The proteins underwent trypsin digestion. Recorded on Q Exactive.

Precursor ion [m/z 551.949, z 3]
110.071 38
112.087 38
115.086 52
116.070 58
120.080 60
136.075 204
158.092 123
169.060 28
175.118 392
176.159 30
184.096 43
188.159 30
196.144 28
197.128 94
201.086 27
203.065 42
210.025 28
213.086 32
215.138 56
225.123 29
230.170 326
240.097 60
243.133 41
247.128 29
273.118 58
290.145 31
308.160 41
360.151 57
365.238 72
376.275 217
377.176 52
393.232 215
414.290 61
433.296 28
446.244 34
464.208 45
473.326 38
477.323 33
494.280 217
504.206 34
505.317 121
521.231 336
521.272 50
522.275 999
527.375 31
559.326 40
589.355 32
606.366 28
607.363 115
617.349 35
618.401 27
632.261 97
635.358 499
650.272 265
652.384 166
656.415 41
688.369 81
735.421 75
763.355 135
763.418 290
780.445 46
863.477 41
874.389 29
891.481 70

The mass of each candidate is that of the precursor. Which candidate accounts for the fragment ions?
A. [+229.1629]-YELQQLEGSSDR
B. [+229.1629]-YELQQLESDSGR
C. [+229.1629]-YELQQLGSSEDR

A, [+229.1629]-YELQQLEGSSDR. How many b and y ions match? 12 for A, 9 for B and 9 for C.

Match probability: 0.99
Fragment ions:
112.087	imm. R-NH3
136.075	imm. Y
158.092	y1-NH3
175.118	y1
203.065	int. SD
215.138	int. EL-CO
225.123	int. EL-H2O
230.170	tag ion
243.133	int. EL
273.118	y2-NH3
290.145	y2
360.151	y3-NH3
365.238	a1
377.176	y3
393.232	b1
464.208	y4
494.280	a2
504.206	y5-NH3
521.231	y5
522.275	b2
607.363	a3
617.349	b3-H2O
632.261	y6-H2O
635.358	b3
650.272	y6
735.421	a4
763.355	y7
763.418	b4
863.477	a5
874.389	y8-NH3
891.481	b5